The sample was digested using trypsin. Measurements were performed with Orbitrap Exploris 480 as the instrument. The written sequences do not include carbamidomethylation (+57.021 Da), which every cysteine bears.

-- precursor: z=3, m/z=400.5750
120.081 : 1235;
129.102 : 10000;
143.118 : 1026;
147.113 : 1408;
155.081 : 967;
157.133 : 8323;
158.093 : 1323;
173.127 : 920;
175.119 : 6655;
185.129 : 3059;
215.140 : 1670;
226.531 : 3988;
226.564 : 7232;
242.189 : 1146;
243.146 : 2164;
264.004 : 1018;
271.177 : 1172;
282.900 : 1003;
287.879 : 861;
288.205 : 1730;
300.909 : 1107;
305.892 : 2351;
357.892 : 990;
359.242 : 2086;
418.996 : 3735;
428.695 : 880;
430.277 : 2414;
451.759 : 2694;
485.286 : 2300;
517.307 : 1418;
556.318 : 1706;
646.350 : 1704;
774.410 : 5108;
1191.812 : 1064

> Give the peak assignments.
157.133 is a2; 158.093 is y1-NH3; 175.119 is y1; 185.129 is b2; 242.189 is int. IK; 271.177 is y2-NH3; 288.205 is y2; 359.242 is y3; 430.277 is y4; 451.759 is y8^2; 517.307 is y5; 556.318 is y10-NH3^2; 646.350 is y6; 774.410 is y7

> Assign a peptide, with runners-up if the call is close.
ALIKQESAAIR - 0.99

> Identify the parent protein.
AP-1 complex subunit gamma (DAEQUDRAFT_731892, A0A165LZ88, Daedalea quercina), residues 24 to 34 (other genes whose proteins hold it: 1).

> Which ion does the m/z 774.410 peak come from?
The m/z 774.410 peak is y7, meaning the last 7 residues (QESAAIR), charge 1+.